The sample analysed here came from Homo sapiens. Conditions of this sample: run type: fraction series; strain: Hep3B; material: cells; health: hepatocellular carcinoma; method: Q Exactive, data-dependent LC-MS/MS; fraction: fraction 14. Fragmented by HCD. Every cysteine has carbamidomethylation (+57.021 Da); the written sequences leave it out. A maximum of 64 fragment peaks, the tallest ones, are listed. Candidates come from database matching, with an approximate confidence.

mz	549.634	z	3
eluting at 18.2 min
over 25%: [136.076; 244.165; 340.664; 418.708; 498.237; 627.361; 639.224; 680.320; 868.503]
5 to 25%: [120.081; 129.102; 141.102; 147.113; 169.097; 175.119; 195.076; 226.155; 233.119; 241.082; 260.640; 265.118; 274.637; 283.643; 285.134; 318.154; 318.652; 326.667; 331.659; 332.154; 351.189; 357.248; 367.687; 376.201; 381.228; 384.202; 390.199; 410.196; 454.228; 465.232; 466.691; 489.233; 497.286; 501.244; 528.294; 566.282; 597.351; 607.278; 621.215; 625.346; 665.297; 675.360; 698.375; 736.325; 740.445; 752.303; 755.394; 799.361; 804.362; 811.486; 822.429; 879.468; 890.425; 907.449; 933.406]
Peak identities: 147.113 = y1, 244.165 = y2, 381.228 = y3, 528.294 = y4, 627.361 = y5, 740.445 = y6, 811.486 = y7, 868.503 = y8, 351.189 = b3, 465.232 = b4, 233.119 = b4^2, 566.282 = b5, 283.643 = b5^2, 680.320 = b6, 340.664 = b6^2, 390.199 = b7^2, 418.708 = b8^2, 907.449 = b9, 454.228 = b9^2, 129.102 = y1-H2O, 226.155 = y2-H2O, 274.637 = b5-H2O^2, 331.659 = b6-H2O^2, 332.154 = b6-NH3^2, 410.196 = b8-NH3^2, 890.425 = b9-NH3, 285.134 = internal FH, 384.202 = internal VFH, 497.286 = internal IVFH, 120.081 = Imm-F
What it could be: {"RGHNTNVGAIVFHPK": "99%"}
PTMs: none; Calculated mass: 1645.8801 Da; Bond coverage: 12 of 14; Measured neutral mass: 1645.880 Da; Order not shown by the fragments: R1-H3